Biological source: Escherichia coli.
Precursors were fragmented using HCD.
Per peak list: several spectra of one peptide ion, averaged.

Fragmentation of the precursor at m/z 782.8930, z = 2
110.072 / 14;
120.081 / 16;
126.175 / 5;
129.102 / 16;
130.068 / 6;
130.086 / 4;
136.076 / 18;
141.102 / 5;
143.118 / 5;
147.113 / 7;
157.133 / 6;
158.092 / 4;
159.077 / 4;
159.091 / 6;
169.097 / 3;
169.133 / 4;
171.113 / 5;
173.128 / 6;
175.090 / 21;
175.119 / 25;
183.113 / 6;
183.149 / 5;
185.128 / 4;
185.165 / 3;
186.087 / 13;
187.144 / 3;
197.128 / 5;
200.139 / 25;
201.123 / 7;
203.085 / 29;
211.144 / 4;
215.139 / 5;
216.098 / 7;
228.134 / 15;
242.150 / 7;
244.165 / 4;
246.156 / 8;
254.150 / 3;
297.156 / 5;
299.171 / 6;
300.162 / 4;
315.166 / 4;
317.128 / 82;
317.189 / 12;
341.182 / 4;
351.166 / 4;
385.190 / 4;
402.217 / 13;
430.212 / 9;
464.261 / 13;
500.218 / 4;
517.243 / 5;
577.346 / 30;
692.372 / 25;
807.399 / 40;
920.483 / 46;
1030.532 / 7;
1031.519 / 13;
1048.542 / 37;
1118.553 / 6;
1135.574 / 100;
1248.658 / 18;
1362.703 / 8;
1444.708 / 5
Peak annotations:
175.119 → y1 +R
246.156 → y2 +A
317.189 → y3 +A
464.261 → y4 +F
577.346 → y5 +L
692.372 → y6 +D
807.399 → y7 +D
920.483 → y8 +L
1048.542 → y9 +Q
1135.574 → y10 +S
1248.658 → y11 +L
1362.703 → y12 +N
203.085 → b2 +MA
317.128 → b3 +N
430.212 → b4 +L
517.243 → b5 +S
158.092 → y1-NH3
1030.532 → y9-H2O
1031.519 → y9-NH3
1118.553 → y10-NH3
500.218 → b5-NH3
175.090 → a2
402.217 → a4
173.128 → int LS-CO
183.113 → int LS-H2O
186.087 → int AN
200.139 → int NL-CO
201.123 → int LS
216.098 → int SQ
228.134 → int NL
242.150 → int QL
297.156 → int NLS-H2O
299.171 → int ANL
315.166 → int NLS
120.081 → immonium F
Hits:
1) MANLSQLDDLFAAR (almost certain, 99%)
Elemental formula: C67H109N19O22S; Theoretical neutral mass: 1563.7715 Da; Matched intensity: 80%; Bonds covered: 12 of 13; From protein: Bifunctional aspartokinase/homoserine dehydrogenase 1 (thrA, P00561); Protein positions: 719-732